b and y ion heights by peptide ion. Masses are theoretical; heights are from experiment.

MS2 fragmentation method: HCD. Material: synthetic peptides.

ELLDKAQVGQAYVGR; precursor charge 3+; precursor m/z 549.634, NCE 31
- 565.309; 100 <y5>
- 494.272; 76 <y4>
- 750.389; 71 <y7>
- 702.883; 44 <y13(2+)>
- 331.209; 36 <y3>
- 693.368; 34 <y6>
- 646.341; 26 <y12(2+)>
- 232.140; 23 <y2>
- 243.134; 21 <b2>
- 849.458; 17 <y8>
- 588.828; 16 <y11(2+)>
- 1048.553; 10 <y10>
- 977.516; 8 <y9>
- 175.119; 7 <y1>
- 798.436; 6 <b7>
- 247.640; 5 <y4(2+)>
- 759.425; 3 <y14(2+)>
- 347.188; 3 <y6(2+)>
- 425.233; 2 <y8(2+)>
- 954.525; 2 <b9>
- 897.504; 2 <b8>
- 283.158; 2 <y5(2+)>
- 577.314; 1 <b11(2+)>
- 471.245; 1 <b4>
- 399.721; 1 <b7(2+)>
- 477.766; 1 <b9(2+)>
- 375.698; 1 <y7(2+)>
- 489.262; 1 <y9(2+)>
- 541.796; 1 <b10(2+)>
- 708.380; 1 <b13(2+)>
- 1153.621; 1 <b11>
- 1176.648; 1 <y11>
- 524.780; 1 <y10(2+)>
- 300.174; 1 <b5(2+)>

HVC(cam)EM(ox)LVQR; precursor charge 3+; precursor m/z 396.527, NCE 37
- 175.119; 100 <y1>
- 237.135; 70 <b2>
- 303.178; 64 <y2>
- 402.246; 64 <y3>
- 526.208; 41 <b4>
- 515.330; 34 <y4>
- 397.165; 31 <b3>
- 673.243; 8 <b5>

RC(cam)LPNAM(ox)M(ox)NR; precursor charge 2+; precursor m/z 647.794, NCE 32
- 430.223; 100 <b3>
- 175.119; 83 <y1>
- 712.356; 56 <b6>
- 641.319; 52 <b5>
- 1138.480; 38 <y9>
- 865.365; 34 <y7>
- 859.391; 32 <b7>
- 317.139; 24 <b2>
- 1120.470; 14 <b9>
- 289.162; 12 <y2>
- 436.197; 11 <y3>

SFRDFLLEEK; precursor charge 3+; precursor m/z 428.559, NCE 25
- 518.282; 100 <y4>
- 653.304; 65 <b5>
- 766.388; 34 <b6>
- 405.198; 23 <y3>
- 276.155; 23 <y2>
- 525.285; 18 <y8(2+)>
- 631.366; 14 <y5>
- 506.236; 13 <b4>
- 259.645; 13 <y4(2+)>
- 598.819; 12 <y9(2+)>
- 147.113; 7 <y1>
- 327.156; 7 <b5(2+)>
- 383.698; 5 <b6(2+)>
- 253.622; 4 <b4(2+)>
- 391.209; 4 <b3>
- 316.187; 4 <y5(2+)>
- 235.108; 3 <b2>
- 879.472; 2 <b7>
- 778.435; 1 <y6>
- 1008.515; 1 <b8>
- 440.240; 1 <b7(2+)>
- 893.461; 1 <y7>
- 196.108; 1 <b3(2+)>

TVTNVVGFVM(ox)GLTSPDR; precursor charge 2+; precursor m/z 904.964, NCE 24
- 1195.578; 100 <y11>
- 1294.646; 76 <y12>
- 515.282; 56 <b5>
- 614.351; 31 <b6>
- 474.231; 31 <y4>
- 892.419; 29 <y8>
- 387.199; 28 <y3>
- 804.906; 27 <y15(2+)>
- 991.488; 27 <y9>
- 575.278; 23 <y5>
- 745.384; 20 <y7>
- 1138.556; 18 <y10>
- 416.214; 12 <b4>
- 1335.698; 10 <b13>
- 818.441; 8 <b8>
- 1234.650; 8 <b12>
- 917.509; 8 <b9>
- 201.123; 7 <b2>
- 1064.544; 7 <b10>
- 754.382; 6 <y14(2+)>
- 1393.714; 6 <y13>
- 671.372; 6 <b7>
- 302.171; 5 <b3>
- 175.119; 5 <y1>
- 688.362; 5 <y6>
- 647.827; 4 <y12(2+)>
- 1422.730; 4 <b14>
- 1608.805; 3 <y15>
- 697.361; 3 <y13(2+)>
- 1121.566; 3 <b11>
- 1507.757; 3 <y14>

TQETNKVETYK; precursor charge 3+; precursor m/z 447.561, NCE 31
- 556.285; 100 <y9(2+)>
- 639.335; 68 <y5>
- 147.113; 61 <y1>
- 540.266; 53 <y4>
- 230.114; 41 <b2>
- 411.224; 39 <y3>
- 491.764; 30 <y8(2+)>
- 620.314; 26 <y10(2+)>
- 310.176; 24 <y2>
- 441.240; 19 <y7(2+)>
- 881.473; 17 <y7>

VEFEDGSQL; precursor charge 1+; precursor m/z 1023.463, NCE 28
- 229.118; 100 <b2>
- 620.256; 60 <b5>
- 260.160; 57 <y2>
- 376.187; 52 <b3>
- 795.352; 47 <y7>
- 505.229; 45 <b4>
- 892.368; 41 <b8>
- 519.241; 37 <y5>
- 764.310; 34 <b7>
- 648.284; 27 <y6>
- 677.278; 25 <b6>
- 347.193; 14 <y3>
- 404.214; 10 <y4>